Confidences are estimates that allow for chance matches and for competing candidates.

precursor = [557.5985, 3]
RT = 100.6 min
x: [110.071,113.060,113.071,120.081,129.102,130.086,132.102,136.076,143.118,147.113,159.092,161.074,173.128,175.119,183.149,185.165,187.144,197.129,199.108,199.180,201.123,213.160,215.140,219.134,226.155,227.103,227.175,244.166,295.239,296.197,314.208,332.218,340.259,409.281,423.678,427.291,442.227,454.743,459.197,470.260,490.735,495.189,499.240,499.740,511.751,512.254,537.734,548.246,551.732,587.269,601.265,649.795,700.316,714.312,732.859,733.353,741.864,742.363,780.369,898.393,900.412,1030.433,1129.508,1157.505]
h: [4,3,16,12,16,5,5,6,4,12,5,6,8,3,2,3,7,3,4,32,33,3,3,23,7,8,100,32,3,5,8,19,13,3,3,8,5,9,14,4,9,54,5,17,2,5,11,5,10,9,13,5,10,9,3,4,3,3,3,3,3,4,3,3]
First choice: GMNTLVGYDLVPEPK + a potassium ion in place of a proton (+37.956 Da) (site open) 0.40
Assigned peaks: y2 (244.17) | y1-H2O (129.10) | y1 (147.11) | y2-H2O (226.16) | Y immonium (136.08) | a2 (161.07) | y1-NH3 (130.09) | y4 (470.26) | y13-NH3++ (733.35) | y13++ isotope (742.36) | y13-H2O++ (732.86) | y13++ (741.86)

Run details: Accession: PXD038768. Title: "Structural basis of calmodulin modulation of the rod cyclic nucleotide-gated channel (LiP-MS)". Sample source (organism): Bos taurus. Sample conditions: material: rod outer segment membranes. The protease used was trypsin. The instrument was Orbitrap Exploris 480, and the fragmentation method was HCD.